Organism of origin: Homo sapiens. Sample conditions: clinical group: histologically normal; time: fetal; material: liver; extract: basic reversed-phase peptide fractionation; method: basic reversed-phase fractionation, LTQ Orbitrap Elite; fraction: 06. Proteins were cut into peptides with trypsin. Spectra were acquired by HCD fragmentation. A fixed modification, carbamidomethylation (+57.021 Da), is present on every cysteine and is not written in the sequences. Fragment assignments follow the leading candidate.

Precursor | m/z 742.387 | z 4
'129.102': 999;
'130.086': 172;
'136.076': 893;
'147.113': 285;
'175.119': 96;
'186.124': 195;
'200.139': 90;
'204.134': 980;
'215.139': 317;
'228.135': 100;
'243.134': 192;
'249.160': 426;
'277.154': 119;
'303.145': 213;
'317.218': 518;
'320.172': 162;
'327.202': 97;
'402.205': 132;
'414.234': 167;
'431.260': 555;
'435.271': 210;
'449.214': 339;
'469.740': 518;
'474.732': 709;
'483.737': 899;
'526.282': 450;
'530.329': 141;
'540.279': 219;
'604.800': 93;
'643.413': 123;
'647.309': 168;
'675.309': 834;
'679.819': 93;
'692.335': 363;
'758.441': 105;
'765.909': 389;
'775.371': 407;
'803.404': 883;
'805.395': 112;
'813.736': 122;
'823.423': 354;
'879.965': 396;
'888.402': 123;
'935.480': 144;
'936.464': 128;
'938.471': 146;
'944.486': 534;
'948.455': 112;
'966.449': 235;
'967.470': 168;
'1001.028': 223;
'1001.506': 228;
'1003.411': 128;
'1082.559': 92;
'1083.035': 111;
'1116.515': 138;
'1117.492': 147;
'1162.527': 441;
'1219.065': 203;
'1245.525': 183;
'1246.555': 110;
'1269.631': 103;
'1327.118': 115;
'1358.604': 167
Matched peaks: y1 +K 147.113 | y2 +G 204.134 | y3 +L 317.218 | y4 +N 431.260 | y5 +V 530.329 | y6 +L 643.413 | y7 +D 758.441 | y14^2 765.909 | y15^2 +D 823.423 | y16^2 +L 879.965 | y17^2 +E 944.486 | y18^2 +I 1001.028 | y19^2 +Y 1082.559 | b2 +YR 320.172 | b3 +E 449.214 | b5 +PE 675.309 | b6 +K 803.404 | b6^2 402.205 | b7^2 +Y 483.737 | b8^2 +I 540.279 | b9^2 +E 604.800 | b19^3 775.371 | y1-H2O 129.102 | y1-NH3 130.086 | y2-H2O 186.124 | y4-NH3 414.234 | y17-H2O^2 935.480 | b2-NH3 303.145 | b7-H2O 948.455 | b7-H2O^2 474.732 | int NL-CO 200.139 | int LT 215.139 | int NL 228.135 | int IE 243.134 | int YI-CO 249.160 | int YI 277.154 | int LVN 327.202 | Y immonium 136.076
Candidates:
1. YREPEKYIELDGDRLTTEDLVNLGK	very high, 99%
Modified residues: none | Intensity explained: 73% | Backbone bonds with an ion: 16 of 24 | Species: Homo sapiens | Neutral mass: 2965.519 Da